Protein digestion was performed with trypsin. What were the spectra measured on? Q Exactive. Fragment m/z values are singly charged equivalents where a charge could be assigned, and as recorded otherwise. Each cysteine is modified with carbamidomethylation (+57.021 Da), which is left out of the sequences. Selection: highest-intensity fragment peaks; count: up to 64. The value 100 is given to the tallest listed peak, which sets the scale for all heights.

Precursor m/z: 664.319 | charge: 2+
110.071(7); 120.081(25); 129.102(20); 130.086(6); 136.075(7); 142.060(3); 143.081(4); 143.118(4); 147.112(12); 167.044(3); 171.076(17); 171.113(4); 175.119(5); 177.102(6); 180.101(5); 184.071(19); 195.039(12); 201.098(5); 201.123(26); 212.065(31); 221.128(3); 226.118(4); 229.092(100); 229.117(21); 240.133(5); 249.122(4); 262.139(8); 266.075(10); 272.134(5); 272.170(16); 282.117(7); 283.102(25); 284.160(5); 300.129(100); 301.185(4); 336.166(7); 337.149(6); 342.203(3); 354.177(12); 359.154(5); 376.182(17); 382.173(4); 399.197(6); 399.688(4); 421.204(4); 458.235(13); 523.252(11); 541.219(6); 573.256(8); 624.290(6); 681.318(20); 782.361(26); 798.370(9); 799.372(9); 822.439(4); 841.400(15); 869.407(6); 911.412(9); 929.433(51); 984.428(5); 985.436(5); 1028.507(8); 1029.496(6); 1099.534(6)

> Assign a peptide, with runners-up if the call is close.
1. NNAVFTGTFNDK - 99%

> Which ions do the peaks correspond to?
| m/z | ion |
|---|---|
| 120.08 | F immonium |
| 129.10 | y1-H2O |
| 130.09 | y1-NH3 |
| 143.12 | internal AV-CO |
| 147.11 | y1 |
| 171.11 | internal AV |
| 201.10 | a2 |
| 212.07 | b2-NH3 |
| 221.13 | internal FT-CO |
| 229.09 | b2 |
| 249.12 | internal FT |
| 262.14 | y2 |
| 272.13 | a3 |
| 282.12 | b3-H2O |
| 283.10 | b3-NH3 |
| 300.13 | b3 |
| 359.15 | y3-NH3 |
| 376.18 | y3 |
| 382.17 | b4-NH3 |
| 399.20 | b4 |
| 523.25 | y4 |
| 624.29 | y5 |
| 681.32 | y6 |
| 782.36 | y7 |
| 911.41 | y8-H2O |
| 929.43 | y8 |
| 1028.51 | y9 |
| 1099.53 | y10 |